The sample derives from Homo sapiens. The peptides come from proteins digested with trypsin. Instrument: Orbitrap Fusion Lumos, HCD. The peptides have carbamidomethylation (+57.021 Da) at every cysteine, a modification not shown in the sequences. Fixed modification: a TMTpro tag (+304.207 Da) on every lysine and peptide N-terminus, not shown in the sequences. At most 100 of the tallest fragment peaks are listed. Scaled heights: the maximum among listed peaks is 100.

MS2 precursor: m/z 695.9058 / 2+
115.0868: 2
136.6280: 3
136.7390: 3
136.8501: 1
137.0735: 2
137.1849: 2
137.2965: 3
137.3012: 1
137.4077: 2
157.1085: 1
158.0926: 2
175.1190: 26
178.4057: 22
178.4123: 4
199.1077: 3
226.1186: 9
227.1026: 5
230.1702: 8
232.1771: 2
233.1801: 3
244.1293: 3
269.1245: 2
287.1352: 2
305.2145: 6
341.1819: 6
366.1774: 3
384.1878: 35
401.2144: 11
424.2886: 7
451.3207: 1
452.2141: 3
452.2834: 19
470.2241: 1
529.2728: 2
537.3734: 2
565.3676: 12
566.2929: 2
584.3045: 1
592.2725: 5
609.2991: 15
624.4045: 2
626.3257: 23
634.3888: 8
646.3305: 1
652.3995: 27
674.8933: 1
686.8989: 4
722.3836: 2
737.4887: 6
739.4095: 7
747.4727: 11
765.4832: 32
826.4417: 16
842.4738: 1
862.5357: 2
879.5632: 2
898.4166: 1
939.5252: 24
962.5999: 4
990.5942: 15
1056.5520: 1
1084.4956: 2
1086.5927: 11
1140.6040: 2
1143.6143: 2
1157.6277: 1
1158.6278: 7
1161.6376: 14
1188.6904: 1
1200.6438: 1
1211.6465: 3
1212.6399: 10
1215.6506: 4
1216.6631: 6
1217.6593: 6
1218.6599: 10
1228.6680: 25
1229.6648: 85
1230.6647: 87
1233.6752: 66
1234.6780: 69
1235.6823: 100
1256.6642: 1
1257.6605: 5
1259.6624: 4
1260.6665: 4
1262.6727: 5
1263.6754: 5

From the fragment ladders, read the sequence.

Converting the precursor at m/z 695.9058 (2+) to neutral mass gives 1389.797 Da.

y ladder from the C-terminus, baseline water + proton = 19.018:
y1 175.1190: +156.1012 = R
y3 401.2144: +226.0954 = a mass that would fit E + P
y4 529.2728: +128.0584 = Q
y5 626.3257: +97.0529 = P
y6 739.4095: +113.0838 = L/I
y7 826.4417: +87.0322 = S
y8 939.5252: +113.0835 = L/I
From the final y ion to the whole peptide (MH+): 451.28 = F with the terminal +304.21

From a start of one proton (1.007), the b ions read from the N-terminal end:
b1 452.2834: +451.2761 = F with the terminal +304.21
b2 565.3676: +113.0842 = L/I
b3 652.3995: +87.0319 = S
b4 765.4832: +113.0837 = L/I
b5 862.5357: +97.0525 = P
b6 990.5942: +128.0585 = Q
The whole peptide (MH+ - H2O) lies 382.20 above the last b ion, matching an unresolved gap

Sequence with mass gaps: FLSLPQ[226.0954]R. L is written for L/I.

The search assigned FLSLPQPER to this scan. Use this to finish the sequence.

226.0954 = PE (calculated 226.095)
The peptide's calculated mass is 1389.794 Da.

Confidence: firm, 99%
Interpreted peaks: y1-H2O (157.1085), y1-NH3 (158.0926), y1 (175.1190), y2-NH3 (287.1352), whole tag (305.2145), y3-NH3 (384.1878), y3 (401.2144), a1 (424.2886), int. PQPE (452.2141), b1 (452.2834), y4 (529.2728), a2 (537.3734), b2 (565.3676), y5-NH3 (609.2991), a3 (624.4045), y5 (626.3257), b3-H2O (634.3888), b3 (652.3995), parent-H2O(2+) (686.8989), y6-NH3 (722.3836), a4 (737.4887), y6 (739.4095), b4-H2O (747.4727), b4 (765.4832), y7 (826.4417), b5 (862.5357), y8 (939.5252), a6 (962.5999), b6 (990.5942)